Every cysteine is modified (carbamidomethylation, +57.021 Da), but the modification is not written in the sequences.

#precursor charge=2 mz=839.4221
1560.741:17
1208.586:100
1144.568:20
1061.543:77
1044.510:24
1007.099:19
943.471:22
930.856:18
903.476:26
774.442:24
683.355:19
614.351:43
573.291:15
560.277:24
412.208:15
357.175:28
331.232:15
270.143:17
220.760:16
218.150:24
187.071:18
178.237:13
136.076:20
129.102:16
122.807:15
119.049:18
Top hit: GELGIM(ox)GTELNSELAK
Confidence: high, 99%
Modified residues: oxidation on M6
Share of listed intensity explained: 53%
Bond coverage: 8 of 15
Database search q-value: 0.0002
Assigned peaks:
1208.586	y11
1061.543	y10
357.175	b4
903.476	y8
774.442	y7
1044.510	y10-NH3
218.150	y2
187.071	b2
129.102	y1-H2O
331.232	y3

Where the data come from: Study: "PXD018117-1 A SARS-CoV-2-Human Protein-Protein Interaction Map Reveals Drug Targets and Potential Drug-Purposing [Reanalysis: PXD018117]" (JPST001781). Tagged SARS-CoV-2 proteins expressed in human cells, affinity purified with interacting host proteins, digested and analysed by LC-MS/MS on a Q Exactive Plus; results processed with MaxQuant. enzyme=trypsin. Tandem mass spectra were obtained on Q Exactive Plus.